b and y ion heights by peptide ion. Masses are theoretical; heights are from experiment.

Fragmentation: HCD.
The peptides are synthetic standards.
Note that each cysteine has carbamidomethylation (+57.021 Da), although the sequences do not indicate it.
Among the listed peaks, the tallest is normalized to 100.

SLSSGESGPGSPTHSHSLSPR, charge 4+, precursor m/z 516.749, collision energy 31
peak 175.119 I=3 <y1>
peak 201.123 I=52 <b2>
peak 272.172 I=6 <y2>
peak 288.155 I=7 <b3>
peak 348.693 I=2 <y6 2+>
peak 359.204 I=9 <y3>
peak 373.528 I=4 <y10 3+>
peak 392.209 I=5 <y7 2+>
peak 402.539 I=2 <y11 3+>
peak 453.897 I=47 <y13 3+>
peak 460.738 I=15 <y8 2+>
peak 472.288 I=5 <y4>
peak 472.904 I=11 <y14 3+>
peak 501.915 I=8 <y15 3+>
peak 511.262 I=9 <y9 2+>
peak 544.929 I=2 <y16 3+>
peak 559.320 I=15 <y5>
peak 559.789 I=74 <y10 2+>
peak 563.936 I=4 <y17 3+>
peak 592.947 I=4 <y18 3+>
peak 603.305 I=31 <y11 2+>
peak 621.958 I=9 <y19 3+>
peak 631.815 I=47 <y12 2+>
peak 680.342 I=100 <y13 2+>
peak 696.379 I=11 <y6>
peak 708.853 I=61 <y14 2+>
peak 752.369 I=72 <y15 2+>
peak 783.411 I=14 <y7>
peak 816.890 I=5 <y16 2+>
peak 845.401 I=22 <y17 2+>
peak 888.917 I=2 <y18 2+>
peak 920.470 I=7 <y8>
peak 1021.517 I=3 <y9>
peak 1118.570 I=10 <y10>

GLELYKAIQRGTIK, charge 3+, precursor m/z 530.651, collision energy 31
peak 147.113 I=18 <y1>
peak 171.113 I=48 <b2>
peak 260.197 I=3 <y2>
peak 300.155 I=27 <b3>
peak 408.259 I=2 <y7 2+>
peak 413.239 I=5 <b4>
peak 418.266 I=2 <y4>
peak 443.777 I=9 <y8 2+>
peak 507.825 I=28 <y9 2+>
peak 574.367 I=2 <y5>
peak 576.303 I=2 <b5>
peak 589.356 I=60 <y10 2+>
peak 645.898 I=59 <y11 2+>
peak 665.878 I=6 <b12 2+>
peak 702.426 I=11 <y6>
peak 710.420 I=100 <y12 2+>
peak 722.420 I=6 <b13 2+>
peak 775.435 I=1 <b7>
peak 815.510 I=4 <y7>
peak 886.547 I=9 <y8>
peak 1014.642 I=2 <y9>

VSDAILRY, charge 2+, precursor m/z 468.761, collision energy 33
peak 182.081 I=2 <y1>
peak 187.108 I=18 <b2>
peak 302.135 I=10 <b3>
peak 338.182 I=6 <y2>
peak 373.172 I=5 <b4>
peak 451.266 I=23 <y3>
peak 564.350 I=23 <y4>
peak 635.388 I=51 <y5>
peak 750.414 I=77 <y6>
peak 755.441 I=1 <b7>
peak 837.446 I=100 <y7>

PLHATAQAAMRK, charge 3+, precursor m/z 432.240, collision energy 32
peak 147.113 I=8 <y1>
peak 174.605 I=2 <b3 2+>
peak 210.124 I=2 <b4 2+>
peak 211.144 I=8 <b2>
peak 217.631 I=2 <y3 2+>
peak 253.149 I=13 <y4 2+>
peak 260.648 I=21 <b5 2+>
peak 288.668 I=10 <y5 2+>
peak 296.166 I=9 <b6 2+>
peak 303.214 I=7 <y2>
peak 348.203 I=23 <b3>
peak 352.697 I=2 <y6 2+>
peak 360.195 I=12 <b7 2+>
peak 388.216 I=6 <y7 2+>
peak 395.714 I=2 <b8 2+>
peak 419.240 I=14 <b4>
peak 431.233 I=2 <b9 2+>
peak 434.254 I=41 <y3>
peak 438.740 I=2 <y8 2+>
peak 474.258 I=9 <y9 2+>
peak 505.292 I=81 <y4>
peak 520.288 I=16 <b5>
peak 542.788 I=31 <y10 2+>
peak 576.329 I=100 <y5>
peak 591.325 I=28 <b6>
peak 599.330 I=10 <y11 2+>
peak 704.387 I=20 <y6>
peak 719.383 I=11 <b7>
peak 775.424 I=14 <y7>
peak 790.421 I=3 <b8>
peak 876.472 I=20 <y8>
peak 947.509 I=16 <y9>

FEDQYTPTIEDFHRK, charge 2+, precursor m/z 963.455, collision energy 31
peak 277.118 I=17 <b2>
peak 303.214 I=5 <y2>
peak 392.145 I=11 <b3>
peak 440.273 I=5 <y3>
peak 520.204 I=13 <b4>
peak 571.801 I=8 <y9 2+>
peak 587.341 I=18 <y4>
peak 622.325 I=5 <y10 2+>
peak 683.267 I=7 <b5>
peak 702.368 I=9 <y5>
peak 703.857 I=2 <y11 2+>
peak 767.886 I=5 <y12 2+>
peak 784.315 I=6 <b6>
peak 825.400 I=8 <y13 2+>
peak 831.411 I=14 <y6>
peak 889.921 I=2 <y14 2+>
peak 890.402 I=4 <b14 2+>
peak 944.495 I=6 <y7>
peak 1045.542 I=4 <y8>
peak 1142.595 I=100 <y9>
peak 1243.643 I=33 <y10>
peak 1406.706 I=16 <y11>
peak 1534.765 I=1 <y12>
peak 1649.792 I=3 <y13>

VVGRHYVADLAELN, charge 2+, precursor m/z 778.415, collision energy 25
peak 133.061 I=6 <y1>
peak 246.145 I=11 <y2>
peak 375.187 I=3 <y3>
peak 446.225 I=2 <y4>
peak 499.264 I=14 <b9 2+>
peak 549.326 I=2 <b5>
peak 555.806 I=17 <b10 2+>
peak 559.309 I=2 <y5>
peak 591.325 I=28 <b11 2+>
peak 655.846 I=100 <b12 2+>
peak 679.347 I=2 <y12 2+>
peak 712.389 I=41 <b6>
peak 745.373 I=1 <y7>
peak 811.457 I=6 <b7>
peak 882.494 I=4 <b8>
peak 997.521 I=6 <b9>
peak 1110.605 I=4 <b10>
peak 1181.643 I=6 <b11>
peak 1310.685 I=7 <b12>

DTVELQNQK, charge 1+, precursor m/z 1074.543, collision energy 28
peak 217.082 I=7 <b2>
peak 275.171 I=12 <y2>
peak 316.150 I=15 <b3>
peak 389.214 I=100 <y3>
peak 445.193 I=87 <b4>
peak 517.273 I=80 <y4>
peak 558.277 I=56 <b5>
peak 630.357 I=79 <y5>
peak 686.336 I=29 <b6>
peak 759.400 I=51 <y6>
peak 800.378 I=29 <b7>
peak 858.468 I=19 <y7>
peak 928.437 I=26 <b8>
peak 959.516 I=35 <y8>

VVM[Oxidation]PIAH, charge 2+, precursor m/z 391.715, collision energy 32
peak 156.077 I=96 <y1>
peak 199.144 I=47 <b2>
peak 227.114 I=100 <y2>
peak 340.198 I=12 <y3>
peak 346.180 I=8 <b3>
peak 437.251 I=73 <y4>
peak 584.286 I=28 <y5>

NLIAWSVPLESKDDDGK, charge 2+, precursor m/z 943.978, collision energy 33
peak 204.134 I=6 <y2>
peak 228.134 I=55 <b2>
peak 319.161 I=3 <y3>
peak 341.218 I=65 <b3>
peak 412.255 I=23 <b4>
peak 434.188 I=3 <y4>
peak 549.215 I=6 <y5>
peak 552.264 I=4 <y10 2+>
peak 598.335 I=5 <b5>
peak 677.310 I=7 <y6>
peak 685.367 I=4 <b6>
peak 764.342 I=19 <y7>
peak 773.873 I=3 <y14 2+>
peak 893.385 I=8 <y8>
peak 1006.469 I=3 <y9>
peak 1103.521 I=100 <y10>
peak 1202.590 I=13 <y11>
peak 1289.622 I=25 <y12>
peak 1475.701 I=12 <y13>
peak 1546.738 I=11 <y14>

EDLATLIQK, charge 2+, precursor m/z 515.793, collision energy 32
peak 147.113 I=28 <y1>
peak 245.077 I=51 <b2>
peak 275.171 I=39 <y2>
peak 358.161 I=7 <b3>
peak 388.255 I=41 <y3>
peak 501.340 I=36 <y4>
peak 602.387 I=100 <y5>
peak 673.424 I=95 <y6>
peak 786.508 I=26 <y7>
peak 901.535 I=13 <y8>

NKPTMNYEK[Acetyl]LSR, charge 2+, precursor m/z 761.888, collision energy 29
peak 175.119 I=3 <y1>
peak 243.145 I=17 <b2>
peak 262.151 I=4 <y2>
peak 375.235 I=2 <y3>
peak 545.341 I=5 <y4>
peak 640.819 I=32 <y10 2+>
peak 674.383 I=4 <y5>
peak 704.866 I=7 <y11 2+>
peak 837.446 I=6 <y6>
peak 951.489 I=11 <y7>
peak 1082.530 I=10 <y8>
peak 1183.578 I=10 <y9>
peak 1280.630 I=100 <y10>